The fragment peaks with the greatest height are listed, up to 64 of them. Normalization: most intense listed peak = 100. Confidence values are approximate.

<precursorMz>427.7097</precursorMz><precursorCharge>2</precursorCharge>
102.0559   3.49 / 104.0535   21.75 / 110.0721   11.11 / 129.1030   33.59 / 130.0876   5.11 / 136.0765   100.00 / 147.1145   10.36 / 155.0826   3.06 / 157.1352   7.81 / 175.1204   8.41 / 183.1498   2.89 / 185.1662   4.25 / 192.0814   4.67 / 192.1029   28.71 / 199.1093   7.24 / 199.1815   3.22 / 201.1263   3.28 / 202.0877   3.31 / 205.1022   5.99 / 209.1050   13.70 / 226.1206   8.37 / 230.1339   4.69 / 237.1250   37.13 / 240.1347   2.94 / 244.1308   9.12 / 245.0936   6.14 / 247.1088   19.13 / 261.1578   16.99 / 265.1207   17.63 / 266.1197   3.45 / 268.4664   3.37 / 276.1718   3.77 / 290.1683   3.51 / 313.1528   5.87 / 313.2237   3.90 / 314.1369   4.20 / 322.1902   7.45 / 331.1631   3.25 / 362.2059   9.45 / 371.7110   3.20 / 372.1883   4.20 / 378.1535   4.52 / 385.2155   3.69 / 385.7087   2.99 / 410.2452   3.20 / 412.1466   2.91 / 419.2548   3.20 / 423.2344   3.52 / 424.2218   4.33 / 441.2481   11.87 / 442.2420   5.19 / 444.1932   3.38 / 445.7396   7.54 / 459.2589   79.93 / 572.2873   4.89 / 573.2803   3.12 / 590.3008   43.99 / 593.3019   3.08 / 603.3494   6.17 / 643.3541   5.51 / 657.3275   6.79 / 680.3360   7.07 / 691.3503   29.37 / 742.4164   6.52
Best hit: YTMPTNK
Match probability: 99%
Modified residues: none
Formula: C37H59N9O12S
Mass error: +5.2 ppm
Share of listed intensity explained: 67%
Backbone bonds with an ion: 6 of 6
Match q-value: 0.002
Neutral mass: 853.405 Da
Annotation: 147.11: y1 | 261.16: y2 | 362.21: y3 | 459.26: y4 | 230.13: y4 2+ | 590.30: y5 | 691.35: y6 | 265.12: b2 | 129.10: y1-H2O | 130.09: y1-NH3 | 244.13: y2-NH3 | 441.25: y4-H2O | 572.29: y5-H2O | 573.28: y5-NH3 | 247.11: b2-H2O | 378.15: b3-H2O | 237.13: a2 | 199.11: int. PT | 313.15: int. PTN | 444.19: int. MPTN | 104.05: imm. M | 136.08: imm. Y

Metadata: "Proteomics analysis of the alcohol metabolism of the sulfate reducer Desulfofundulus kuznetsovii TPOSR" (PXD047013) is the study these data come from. The sample was sourced from Desulfofundulus sp. TPOSR. The sample: strain: TPOSR (DSM 110707); genome: GCF_011393055.1; material: cells; treatment: methanol (20 mM) as electron donor; time: mid-exponential phase. Protease for the digest: trypsin. Instrument = Orbitrap Exploris 480; fragmentation = HCD.